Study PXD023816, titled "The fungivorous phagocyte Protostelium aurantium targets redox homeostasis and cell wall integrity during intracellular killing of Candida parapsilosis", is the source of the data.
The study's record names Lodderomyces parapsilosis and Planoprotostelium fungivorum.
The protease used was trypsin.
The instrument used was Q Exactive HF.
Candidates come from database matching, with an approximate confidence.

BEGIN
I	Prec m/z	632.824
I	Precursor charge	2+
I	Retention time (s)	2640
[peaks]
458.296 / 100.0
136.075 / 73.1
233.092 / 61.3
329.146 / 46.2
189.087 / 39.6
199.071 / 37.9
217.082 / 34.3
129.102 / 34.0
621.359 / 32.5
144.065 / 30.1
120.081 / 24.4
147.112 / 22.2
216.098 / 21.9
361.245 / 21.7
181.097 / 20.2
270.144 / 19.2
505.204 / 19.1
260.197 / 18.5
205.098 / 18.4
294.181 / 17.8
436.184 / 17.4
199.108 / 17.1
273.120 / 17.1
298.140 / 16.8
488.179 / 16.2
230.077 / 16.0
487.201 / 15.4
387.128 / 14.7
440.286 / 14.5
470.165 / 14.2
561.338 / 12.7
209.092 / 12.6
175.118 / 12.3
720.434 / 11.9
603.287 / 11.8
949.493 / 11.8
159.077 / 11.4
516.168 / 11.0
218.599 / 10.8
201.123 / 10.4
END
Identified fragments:
* 147.112 = y(1) +K
* 260.197 = y(2) +L
* 361.245 = y(3) +T
* 458.296 = y(4) +P
* 621.359 = y(5) +Y
* 720.434 = y(6) +V
* 949.493 = y(8) +ND
* 217.082 = b(2) +DT
* 129.102 = y(1)-H2O
* 440.286 = y(4)-H2O
* 199.071 = b(2)-H2O
* 298.140 = b(3)-H2O
* 189.087 = a(2)
* 181.097 = int PT-H2O
* 199.108 = int PT
* 201.123 = int TV
* 230.077 = int ND
* 329.146 = int VND
* 136.075 = immonium Y
Putative peptide: DTVNDVYPTLK (confidence 0.99)
Molecular formula: C56H89N13O20 | Bond coverage: 8 of 10 | From protein: GPN-loop GTPase 3 (PROFUN_06227, A0A2P6MZ27) | Residues: 294-304 | Order not fixed by the main ion series: D1-T2, N4-D5